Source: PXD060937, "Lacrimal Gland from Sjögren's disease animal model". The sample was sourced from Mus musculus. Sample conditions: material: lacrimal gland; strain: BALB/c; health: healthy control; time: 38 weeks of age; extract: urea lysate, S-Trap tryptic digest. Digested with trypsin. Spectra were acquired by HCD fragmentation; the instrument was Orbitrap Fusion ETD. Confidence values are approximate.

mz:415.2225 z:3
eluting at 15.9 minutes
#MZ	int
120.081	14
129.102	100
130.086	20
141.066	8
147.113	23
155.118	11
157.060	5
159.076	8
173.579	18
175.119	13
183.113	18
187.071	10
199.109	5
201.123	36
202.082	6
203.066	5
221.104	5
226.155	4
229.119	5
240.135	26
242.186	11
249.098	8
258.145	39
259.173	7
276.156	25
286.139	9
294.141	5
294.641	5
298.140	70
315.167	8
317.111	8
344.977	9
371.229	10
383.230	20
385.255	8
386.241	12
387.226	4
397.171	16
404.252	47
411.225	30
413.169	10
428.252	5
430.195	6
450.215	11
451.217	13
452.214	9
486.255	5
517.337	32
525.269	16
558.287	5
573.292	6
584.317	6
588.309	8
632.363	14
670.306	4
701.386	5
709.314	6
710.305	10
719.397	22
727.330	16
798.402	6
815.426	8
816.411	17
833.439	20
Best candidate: KADLN[-17.0265]SDIKEK
Assignment confidence: medium, 70%
Alternatives: anything else (very low, 30%)
Observed mass: 1242.646 Da
Labelled peaks:
- y(1)-H2O, 129.102
- y(1)-NH3, 130.086
- y(1), 147.113
- int(AD-CO), 159.076
- b(2)-NH3, 183.113
- int(AD), 187.071
- int(DL-CO), 201.123
- int(SD), 203.066
- int(DL), 229.119
- int(IK), 242.186
- y(2)-H2O, 258.145
- y(4)^2+, 259.173
- y(2), 276.156
- b(3)-NH3, 298.140
- b(3), 315.167
- int(IKE), 371.229
- y(3)-H2O, 386.241
- y(3)-NH3, 387.226
- int(ADLN[-17.0265]), 397.171
- y(3), 404.252
- b(4)-NH3, 411.225
- int(DLN[-17.0265]S), 413.169
- b(4), 428.252
- int(DIKE), 486.255
- y(4), 517.337
- b(5), 525.269
- y(10)^2+, 558.287
- y(5), 632.363
- y(6)-H2O, 701.386
- b(7)-H2O, 709.314
- b(7)-NH3, 710.305
- y(6), 719.397
- b(7), 727.330
- y(7)-H2O, 798.402
- y(7), 816.411